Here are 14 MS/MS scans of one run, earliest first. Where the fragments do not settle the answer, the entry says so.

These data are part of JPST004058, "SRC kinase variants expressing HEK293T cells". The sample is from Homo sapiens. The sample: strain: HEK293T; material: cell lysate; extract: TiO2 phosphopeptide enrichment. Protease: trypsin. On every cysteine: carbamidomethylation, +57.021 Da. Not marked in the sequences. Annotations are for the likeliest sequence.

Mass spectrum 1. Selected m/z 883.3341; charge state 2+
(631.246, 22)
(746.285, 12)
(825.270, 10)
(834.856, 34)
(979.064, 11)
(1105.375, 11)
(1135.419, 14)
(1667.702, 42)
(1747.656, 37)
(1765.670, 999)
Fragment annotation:
ion	m/z
y5	631.246
y6	746.285
y9	1105.375
b10	1135.419
p	1765.670
Sequences that fit: {"THSTHPDDEDSGPY(ph)K": "toss-up, 50%", "THSTHPDDEDS(ph)GPYK": "long shot, 10%"}
The doubt is over which residue is modified.
Precursor neutral mass: 1764.654 Da

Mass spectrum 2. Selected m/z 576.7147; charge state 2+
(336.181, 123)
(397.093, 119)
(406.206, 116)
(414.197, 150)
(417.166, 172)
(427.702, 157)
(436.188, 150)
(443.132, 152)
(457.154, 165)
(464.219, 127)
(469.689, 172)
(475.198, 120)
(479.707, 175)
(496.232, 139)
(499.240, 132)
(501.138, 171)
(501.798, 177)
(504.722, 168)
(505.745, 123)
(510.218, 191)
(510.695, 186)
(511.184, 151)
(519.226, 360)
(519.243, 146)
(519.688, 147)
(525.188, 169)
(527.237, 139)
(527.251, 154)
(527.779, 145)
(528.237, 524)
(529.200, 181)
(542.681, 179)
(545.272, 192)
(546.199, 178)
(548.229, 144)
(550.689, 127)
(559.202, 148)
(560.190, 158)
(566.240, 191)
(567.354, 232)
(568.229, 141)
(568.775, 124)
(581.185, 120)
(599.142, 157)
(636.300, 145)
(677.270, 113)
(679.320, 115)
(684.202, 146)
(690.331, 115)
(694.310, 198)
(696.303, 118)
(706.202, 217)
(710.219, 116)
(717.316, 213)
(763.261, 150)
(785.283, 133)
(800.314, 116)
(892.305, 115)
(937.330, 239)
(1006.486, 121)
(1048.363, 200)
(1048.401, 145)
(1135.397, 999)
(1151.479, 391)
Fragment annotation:
ion	m/z
y4	406.206
y5	566.240
y6	694.310
y7	937.330
y8^2+	519.688
y6-17	677.270
y8-18^2+	510.695
y8-17^2+	511.184
Sequences that fit: {"NTY(ph)QCAMGK": "likely, 80%", "NT(ph)YQCAMGK": "long shot, 10%"}
The doubt is over which residue is modified.
Precursor neutral mass: 1151.415 Da

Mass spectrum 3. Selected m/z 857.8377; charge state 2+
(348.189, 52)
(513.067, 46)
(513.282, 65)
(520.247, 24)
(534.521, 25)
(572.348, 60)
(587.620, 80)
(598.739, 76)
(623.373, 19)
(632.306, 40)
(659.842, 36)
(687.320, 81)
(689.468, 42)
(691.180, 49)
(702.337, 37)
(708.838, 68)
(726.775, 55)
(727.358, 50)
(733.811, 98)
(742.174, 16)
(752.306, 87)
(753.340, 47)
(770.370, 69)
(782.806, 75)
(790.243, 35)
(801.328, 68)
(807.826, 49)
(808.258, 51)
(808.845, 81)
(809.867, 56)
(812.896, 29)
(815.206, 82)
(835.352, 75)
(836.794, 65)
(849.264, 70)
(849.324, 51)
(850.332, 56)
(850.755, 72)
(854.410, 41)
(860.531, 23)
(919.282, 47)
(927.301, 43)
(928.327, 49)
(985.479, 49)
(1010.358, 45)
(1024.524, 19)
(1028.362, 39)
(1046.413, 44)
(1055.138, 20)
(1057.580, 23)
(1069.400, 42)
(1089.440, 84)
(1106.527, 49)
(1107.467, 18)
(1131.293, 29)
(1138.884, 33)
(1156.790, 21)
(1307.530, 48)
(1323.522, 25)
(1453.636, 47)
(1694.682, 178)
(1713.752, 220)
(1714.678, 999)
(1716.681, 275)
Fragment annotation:
ion	m/z
y6	687.320
b5	691.180
b6	790.243
b7	927.301
p-98^2+	808.845
p-17^2+	849.324
Sequences that fit: {"TAY(ph)CDVHTPPGCTR": "likely, 80%", "TAYCDVHT(ph)PPGCTR": "long shot, 5%"}
The doubt is over which residue is modified.
Precursor neutral mass: 1713.661 Da

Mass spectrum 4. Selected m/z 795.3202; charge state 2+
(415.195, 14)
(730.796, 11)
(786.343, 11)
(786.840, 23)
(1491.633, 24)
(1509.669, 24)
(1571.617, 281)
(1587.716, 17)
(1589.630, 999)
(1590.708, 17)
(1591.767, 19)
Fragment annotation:
ion	m/z
y10^2+	730.796
b3	415.195
p	1589.630
Sequences that fit: {"EERPEEY(ph)ESWR": "toss-up, 40%", "EERPEEYES(ph)WR": "long shot, 20%"}
The doubt is over which residue is modified.
Precursor neutral mass: 1588.626 Da

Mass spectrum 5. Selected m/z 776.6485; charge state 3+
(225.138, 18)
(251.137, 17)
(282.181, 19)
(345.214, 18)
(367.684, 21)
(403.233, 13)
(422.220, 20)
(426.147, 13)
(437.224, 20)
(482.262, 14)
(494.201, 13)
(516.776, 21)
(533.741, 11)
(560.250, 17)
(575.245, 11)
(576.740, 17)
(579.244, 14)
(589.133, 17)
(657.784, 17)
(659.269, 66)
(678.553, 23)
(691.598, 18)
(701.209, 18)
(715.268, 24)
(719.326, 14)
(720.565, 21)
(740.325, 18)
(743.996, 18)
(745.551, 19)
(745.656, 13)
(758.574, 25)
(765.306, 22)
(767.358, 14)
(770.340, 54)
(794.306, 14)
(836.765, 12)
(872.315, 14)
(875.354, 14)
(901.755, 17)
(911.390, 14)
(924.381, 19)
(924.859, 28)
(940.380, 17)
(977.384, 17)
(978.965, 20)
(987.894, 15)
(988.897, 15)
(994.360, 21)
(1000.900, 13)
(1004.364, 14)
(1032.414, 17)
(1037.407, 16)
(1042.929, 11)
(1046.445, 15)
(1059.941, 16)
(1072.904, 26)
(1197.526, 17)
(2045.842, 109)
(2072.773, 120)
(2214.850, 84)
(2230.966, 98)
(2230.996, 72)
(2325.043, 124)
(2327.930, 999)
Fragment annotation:
ion	m/z
y3	345.214
y17	2072.773
y17^3+	691.598
y19	2214.850
b5	482.262
b10^2+	516.776
b12^2+	657.784
y17-98^2+	987.894
y18-98	2045.842
p-98^3+	743.996
p	2327.930
Sequences that fit: {"IAAPELHKGDS(ph)DS(ph)EEDEPTK": "likely, 80%", "IAAPELHKGDS(ph)DSEEDEPT(ph)K": "long shot, 5%"}
The doubt is over which residue is modified.
Precursor neutral mass: 2326.924 Da

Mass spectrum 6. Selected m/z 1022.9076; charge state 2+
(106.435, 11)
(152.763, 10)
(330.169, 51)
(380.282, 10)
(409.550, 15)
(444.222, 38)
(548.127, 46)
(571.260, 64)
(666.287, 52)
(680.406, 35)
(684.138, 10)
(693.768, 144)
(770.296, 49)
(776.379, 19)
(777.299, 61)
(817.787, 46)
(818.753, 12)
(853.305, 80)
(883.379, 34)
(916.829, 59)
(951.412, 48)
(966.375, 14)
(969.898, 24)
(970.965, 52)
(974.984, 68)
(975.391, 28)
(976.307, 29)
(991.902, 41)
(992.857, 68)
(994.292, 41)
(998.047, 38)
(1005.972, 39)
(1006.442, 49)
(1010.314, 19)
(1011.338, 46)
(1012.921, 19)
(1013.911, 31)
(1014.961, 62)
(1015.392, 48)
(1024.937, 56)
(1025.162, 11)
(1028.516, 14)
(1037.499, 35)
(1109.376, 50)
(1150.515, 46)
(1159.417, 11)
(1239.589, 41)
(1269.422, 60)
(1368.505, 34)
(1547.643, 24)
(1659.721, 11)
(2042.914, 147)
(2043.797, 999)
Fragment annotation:
ion	m/z
y7	1010.314
y8	1109.376
y9	1269.422
y10	1368.505
y14^2+	916.829
b7	776.379
b10	1150.515
p-18^2+	1013.911
Sequences that fit: {"VLESTM(ox)VCVDNSEY(ph)M(ox)R": "likely, 80%", "VLESTM(ox)VCVDNS(ph)EYM(ox)R": "long shot, 10%"}
The doubt is over which residue is modified.
Precursor neutral mass: 2043.801 Da

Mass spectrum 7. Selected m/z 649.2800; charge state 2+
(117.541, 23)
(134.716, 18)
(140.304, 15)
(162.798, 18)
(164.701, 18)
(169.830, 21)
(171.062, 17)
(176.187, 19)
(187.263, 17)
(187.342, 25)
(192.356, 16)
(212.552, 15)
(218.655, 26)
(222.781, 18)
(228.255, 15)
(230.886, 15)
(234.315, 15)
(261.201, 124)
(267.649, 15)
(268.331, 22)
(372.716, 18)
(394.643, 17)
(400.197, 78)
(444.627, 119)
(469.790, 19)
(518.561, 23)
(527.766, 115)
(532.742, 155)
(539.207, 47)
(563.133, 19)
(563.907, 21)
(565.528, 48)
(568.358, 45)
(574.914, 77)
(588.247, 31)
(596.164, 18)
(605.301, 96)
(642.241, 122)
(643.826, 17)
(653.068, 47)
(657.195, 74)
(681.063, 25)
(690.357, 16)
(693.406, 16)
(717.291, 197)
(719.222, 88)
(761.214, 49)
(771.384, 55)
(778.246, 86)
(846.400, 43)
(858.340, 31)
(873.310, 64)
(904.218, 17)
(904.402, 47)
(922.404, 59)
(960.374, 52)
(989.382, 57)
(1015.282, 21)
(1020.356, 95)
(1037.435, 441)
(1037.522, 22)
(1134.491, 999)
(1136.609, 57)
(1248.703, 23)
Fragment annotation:
ion	m/z
y6	922.404
y7	1037.435
y8	1134.491
b4	539.207
b7-18	1020.356
Sequences that fit: {"YPDYY(ph)QQIK": "toss-up, 60%", "YPDY(ph)YQQIK": "long shot, 30%"}
The doubt is over which residue is modified.
Precursor neutral mass: 1296.545 Da

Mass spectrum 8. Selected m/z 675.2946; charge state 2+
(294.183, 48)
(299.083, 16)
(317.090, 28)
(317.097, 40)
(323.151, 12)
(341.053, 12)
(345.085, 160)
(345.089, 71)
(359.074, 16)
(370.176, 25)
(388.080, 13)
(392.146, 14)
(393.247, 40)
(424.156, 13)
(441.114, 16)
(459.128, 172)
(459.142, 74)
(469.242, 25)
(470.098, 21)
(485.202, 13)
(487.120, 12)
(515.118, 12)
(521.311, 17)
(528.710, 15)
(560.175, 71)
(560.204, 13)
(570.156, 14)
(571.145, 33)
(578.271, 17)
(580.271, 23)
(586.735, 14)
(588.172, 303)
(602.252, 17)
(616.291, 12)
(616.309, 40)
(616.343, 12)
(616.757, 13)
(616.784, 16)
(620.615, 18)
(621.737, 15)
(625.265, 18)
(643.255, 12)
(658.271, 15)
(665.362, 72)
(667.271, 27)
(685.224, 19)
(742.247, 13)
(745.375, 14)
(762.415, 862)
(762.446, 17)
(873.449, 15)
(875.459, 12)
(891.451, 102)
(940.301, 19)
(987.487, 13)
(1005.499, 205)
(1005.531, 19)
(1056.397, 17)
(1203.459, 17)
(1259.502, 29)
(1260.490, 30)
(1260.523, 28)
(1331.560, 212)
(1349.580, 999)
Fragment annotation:
ion	m/z
y2	294.183
y3	393.247
y4	521.311
y6	665.362
y7	762.415
y8	891.451
y9	1005.499
b2	345.085
b3	459.128
b4	588.172
b5	685.224
b6	742.247
b9	1056.397
b10	1203.459
y8-18	873.449
y9-18	987.487
b3-18	441.114
b4-18	570.156
b4-17	571.145
b8-17	940.301
a2	317.090
a4	560.175
p	1349.580
int. PGSQV	469.242
int. Y(ph)NE	487.120
int. PGSQVF	616.309
Sequences that fit: {"TY(ph)NEPGSQVFK": "near certain, 99%"}
Matched intensity: 77% | Cleavages seen: 9 of 10 | Precursor neutral mass: 1348.575 Da

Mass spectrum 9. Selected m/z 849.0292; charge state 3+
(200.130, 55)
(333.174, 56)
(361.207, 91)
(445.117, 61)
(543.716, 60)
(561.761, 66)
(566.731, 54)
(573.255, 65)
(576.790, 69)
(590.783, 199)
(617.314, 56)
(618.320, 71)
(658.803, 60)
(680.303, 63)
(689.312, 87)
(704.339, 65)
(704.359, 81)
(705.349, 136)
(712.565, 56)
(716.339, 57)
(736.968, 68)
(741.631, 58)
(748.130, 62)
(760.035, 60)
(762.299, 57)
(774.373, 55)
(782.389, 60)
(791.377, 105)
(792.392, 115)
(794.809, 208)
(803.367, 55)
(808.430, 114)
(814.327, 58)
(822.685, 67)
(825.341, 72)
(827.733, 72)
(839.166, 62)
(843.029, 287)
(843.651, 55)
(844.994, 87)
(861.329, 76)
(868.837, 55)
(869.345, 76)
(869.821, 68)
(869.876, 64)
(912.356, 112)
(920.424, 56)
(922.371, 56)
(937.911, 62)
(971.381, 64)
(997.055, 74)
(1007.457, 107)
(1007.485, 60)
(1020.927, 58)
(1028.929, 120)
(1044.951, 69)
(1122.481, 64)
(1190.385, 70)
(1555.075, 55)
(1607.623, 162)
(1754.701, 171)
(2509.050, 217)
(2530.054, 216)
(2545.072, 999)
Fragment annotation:
ion	m/z
y4	617.314
y5	704.339
y6	791.377
y7	920.424
y8	1007.457
y9	1122.481
b8	808.430
b11^2+	590.783
b15	1754.701
b14-18	1607.623
b15-18^2+	868.837
b15-17^2+	869.345
b16-18^2+	912.356
p-18^3+	843.029
p	2545.072
Sequences that fit: {"QAATHVSLDQEY(ph)DSESSQQWR": "very likely, 90%"}
Matched intensity: 41% | Cleavages seen: 8 of 20 | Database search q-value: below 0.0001 | Precursor neutral mass: 2544.066 Da

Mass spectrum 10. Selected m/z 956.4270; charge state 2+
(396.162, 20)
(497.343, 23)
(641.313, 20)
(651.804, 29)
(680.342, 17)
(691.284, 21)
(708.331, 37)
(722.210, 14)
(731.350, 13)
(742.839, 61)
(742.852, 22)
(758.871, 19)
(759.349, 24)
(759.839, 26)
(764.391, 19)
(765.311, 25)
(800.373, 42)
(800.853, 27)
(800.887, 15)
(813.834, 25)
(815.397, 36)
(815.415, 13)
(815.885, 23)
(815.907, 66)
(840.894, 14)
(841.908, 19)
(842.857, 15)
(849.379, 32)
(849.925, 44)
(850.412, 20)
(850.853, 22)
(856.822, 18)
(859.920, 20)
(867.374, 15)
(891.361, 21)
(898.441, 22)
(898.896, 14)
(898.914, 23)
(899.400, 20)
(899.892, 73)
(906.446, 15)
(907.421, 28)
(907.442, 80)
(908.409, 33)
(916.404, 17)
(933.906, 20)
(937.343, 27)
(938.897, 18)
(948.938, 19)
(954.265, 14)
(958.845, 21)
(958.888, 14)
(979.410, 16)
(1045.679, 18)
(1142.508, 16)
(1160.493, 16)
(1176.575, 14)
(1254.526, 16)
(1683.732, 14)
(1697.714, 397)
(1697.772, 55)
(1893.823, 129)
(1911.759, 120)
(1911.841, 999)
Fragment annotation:
ion	m/z
y9	1142.508
y12^2+	765.311
y14	1697.714
y14^2+	849.379
y15^2+	899.892
b6	641.313
b14^2+	815.397
b15^2+	898.896
y10-17	1254.526
y11-98^2+	651.804
y14-98^2+	800.373
y15-17^2+	891.361
b8-17	867.374
p-98^2+	907.442
p	1911.841
b15^2+ iso1	899.400
Sequences that fit: {"LTPAEEENNSFQRLS(ph)P": "very likely, 95%"}
Matched intensity: 58% | Cleavages seen: 7 of 15 | Precursor neutral mass: 1910.839 Da

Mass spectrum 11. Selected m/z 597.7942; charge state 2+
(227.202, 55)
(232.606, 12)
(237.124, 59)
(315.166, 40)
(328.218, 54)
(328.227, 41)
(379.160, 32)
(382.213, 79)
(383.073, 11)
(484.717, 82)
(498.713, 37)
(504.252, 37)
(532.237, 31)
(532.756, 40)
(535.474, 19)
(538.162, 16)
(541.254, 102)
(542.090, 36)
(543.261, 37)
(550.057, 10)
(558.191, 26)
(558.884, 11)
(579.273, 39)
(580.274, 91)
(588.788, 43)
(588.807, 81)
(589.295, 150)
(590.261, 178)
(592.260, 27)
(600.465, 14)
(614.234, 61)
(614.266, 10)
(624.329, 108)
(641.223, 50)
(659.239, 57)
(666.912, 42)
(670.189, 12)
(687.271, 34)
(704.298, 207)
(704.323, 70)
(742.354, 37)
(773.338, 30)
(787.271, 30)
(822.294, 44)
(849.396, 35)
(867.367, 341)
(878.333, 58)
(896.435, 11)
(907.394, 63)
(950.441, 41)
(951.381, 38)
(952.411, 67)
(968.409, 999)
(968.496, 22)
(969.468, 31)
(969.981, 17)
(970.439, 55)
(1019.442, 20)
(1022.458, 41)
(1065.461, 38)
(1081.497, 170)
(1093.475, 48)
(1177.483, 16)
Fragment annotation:
ion	m/z
y4	590.261
y5	704.298
y6	867.367
y7	968.409
y7^2+	484.717
y8	1081.497
y8^2+	541.254
b3	328.227
y5-17	687.271
y7-17	951.381
y8-18^2+	532.237
p-18^2+	588.788
int. NSL	315.166
int. TYN	379.160
Sequences that fit: {"LLTYNSLY(ph)K": "near certain, 99%"}
Matched intensity: 53% | Cleavages seen: 5 of 8 | Precursor neutral mass: 1193.574 Da

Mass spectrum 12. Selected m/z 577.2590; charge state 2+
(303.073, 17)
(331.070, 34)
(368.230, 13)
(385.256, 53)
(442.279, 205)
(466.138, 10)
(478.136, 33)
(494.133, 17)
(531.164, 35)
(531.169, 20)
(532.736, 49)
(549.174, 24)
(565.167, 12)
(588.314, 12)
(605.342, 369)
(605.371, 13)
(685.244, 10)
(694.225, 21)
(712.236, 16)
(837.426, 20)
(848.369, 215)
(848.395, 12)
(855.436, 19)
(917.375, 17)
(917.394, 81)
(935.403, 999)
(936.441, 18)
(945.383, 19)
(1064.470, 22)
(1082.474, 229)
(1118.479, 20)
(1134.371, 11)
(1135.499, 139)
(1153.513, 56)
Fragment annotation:
ion	m/z
y3	385.256
y4	442.279
y5	605.342
y6	848.369
y7	935.403
y8	1082.474
b4	549.174
b5	712.236
y3-17	368.230
y5-17	588.314
y7-18	917.394
y8-18	1064.470
y8-18^2+	532.736
b4-18	531.164
b5-18	694.225
p	1153.513
int. SY(ph)-28	303.073
int. SY(ph)	331.070
int. FSY(ph)	478.136
int. SY(ph)Y	494.133
Sequences that fit: {"AFSY(ph)YGPLR": "near certain, 99%"}
Matched intensity: 88% | Cleavages seen: 6 of 8 | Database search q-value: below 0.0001 | Precursor neutral mass: 1152.503 Da

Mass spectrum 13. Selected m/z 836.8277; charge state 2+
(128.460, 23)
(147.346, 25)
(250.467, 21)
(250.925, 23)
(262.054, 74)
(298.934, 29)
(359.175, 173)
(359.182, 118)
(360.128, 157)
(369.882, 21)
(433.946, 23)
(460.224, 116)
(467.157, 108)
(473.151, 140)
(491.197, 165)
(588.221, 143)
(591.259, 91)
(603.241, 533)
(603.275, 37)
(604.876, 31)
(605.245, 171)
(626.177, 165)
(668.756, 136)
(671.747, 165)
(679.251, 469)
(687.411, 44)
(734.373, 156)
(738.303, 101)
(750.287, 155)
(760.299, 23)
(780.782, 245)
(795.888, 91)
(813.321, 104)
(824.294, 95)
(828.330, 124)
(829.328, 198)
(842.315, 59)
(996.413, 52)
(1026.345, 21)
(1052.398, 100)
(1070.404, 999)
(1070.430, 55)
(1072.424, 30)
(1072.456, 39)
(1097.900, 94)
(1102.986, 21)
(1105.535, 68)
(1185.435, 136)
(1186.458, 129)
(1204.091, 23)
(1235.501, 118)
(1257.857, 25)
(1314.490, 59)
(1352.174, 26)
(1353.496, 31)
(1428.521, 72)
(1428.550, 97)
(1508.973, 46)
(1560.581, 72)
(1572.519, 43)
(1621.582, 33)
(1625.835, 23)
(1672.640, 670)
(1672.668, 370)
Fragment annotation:
ion	m/z
y5	679.251
y6	842.315
y8	1070.404
y9	1185.435
y11	1428.521
b3	359.175
b5	603.241
y8-18	1052.398
b7-18	813.321
p	1672.640
Sequences that fit: {"LMNEDPMYSMY(ph)AK": "near certain, 99%"}
Matched intensity: 41% | Cleavages seen: 6 of 12 | Precursor neutral mass: 1671.641 Da

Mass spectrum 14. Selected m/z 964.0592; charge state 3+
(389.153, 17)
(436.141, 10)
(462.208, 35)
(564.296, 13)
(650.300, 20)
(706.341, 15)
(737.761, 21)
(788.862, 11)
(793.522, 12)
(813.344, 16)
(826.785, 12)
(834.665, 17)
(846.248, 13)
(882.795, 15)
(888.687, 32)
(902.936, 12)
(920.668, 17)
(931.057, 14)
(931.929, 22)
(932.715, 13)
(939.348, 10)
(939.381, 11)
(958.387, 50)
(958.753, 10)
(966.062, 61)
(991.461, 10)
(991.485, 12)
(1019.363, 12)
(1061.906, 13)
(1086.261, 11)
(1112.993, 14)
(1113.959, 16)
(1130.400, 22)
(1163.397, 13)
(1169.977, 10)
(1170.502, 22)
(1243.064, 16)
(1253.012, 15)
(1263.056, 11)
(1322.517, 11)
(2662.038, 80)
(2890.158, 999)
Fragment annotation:
ion	m/z
y10^2+	564.296
y20^2+	1169.977
y22	2662.038
b3	389.153
y22-18^2+	1322.517
p-17^3+	958.387
p	2890.158
Sequences that fit: {"VECYDY(ph)DNDGSHDLIGTFQTTMTK": "toss-up, 40%"}
Precursor neutral mass: 2889.156 Da